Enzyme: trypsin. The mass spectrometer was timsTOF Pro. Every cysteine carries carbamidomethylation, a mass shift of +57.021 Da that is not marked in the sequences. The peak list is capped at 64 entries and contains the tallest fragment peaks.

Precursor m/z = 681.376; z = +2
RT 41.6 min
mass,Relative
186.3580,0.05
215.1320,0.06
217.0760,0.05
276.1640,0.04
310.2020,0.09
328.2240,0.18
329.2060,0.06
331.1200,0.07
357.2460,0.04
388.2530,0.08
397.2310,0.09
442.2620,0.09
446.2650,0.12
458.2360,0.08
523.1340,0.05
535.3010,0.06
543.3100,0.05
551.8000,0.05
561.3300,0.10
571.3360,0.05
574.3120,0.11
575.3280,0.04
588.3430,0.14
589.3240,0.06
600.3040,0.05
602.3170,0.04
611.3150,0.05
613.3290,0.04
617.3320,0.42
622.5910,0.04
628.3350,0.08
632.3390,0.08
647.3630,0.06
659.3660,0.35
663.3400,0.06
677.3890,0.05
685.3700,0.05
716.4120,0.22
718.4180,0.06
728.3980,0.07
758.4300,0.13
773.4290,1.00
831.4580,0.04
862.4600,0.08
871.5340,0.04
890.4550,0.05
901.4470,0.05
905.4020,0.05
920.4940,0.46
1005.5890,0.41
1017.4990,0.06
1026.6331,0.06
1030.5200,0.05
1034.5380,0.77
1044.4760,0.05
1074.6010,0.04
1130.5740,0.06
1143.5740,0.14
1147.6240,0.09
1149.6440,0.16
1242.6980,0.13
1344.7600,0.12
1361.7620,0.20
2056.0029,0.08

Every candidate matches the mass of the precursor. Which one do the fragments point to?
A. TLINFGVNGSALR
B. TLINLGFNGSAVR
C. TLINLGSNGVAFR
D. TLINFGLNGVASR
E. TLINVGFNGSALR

A
Matched ions (b and y): 11 for A, 6 for B, 6 for C, 9 for D and 8 for E.

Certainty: secure
Explained peaks:
328.2240 b3
442.2620 b4
446.2650 y4
574.3120 y11++
589.3240 b5
600.3040 y6-NH3
617.3320 y6
628.3350 b6-H2O
716.4120 y7
728.3980 b7-NH3
773.4290 y8
920.4940 y9
1017.4990 y10-NH3
1034.5380 y10
1130.5740 y11-NH3
1147.6240 y11
1242.6980 y12-H2O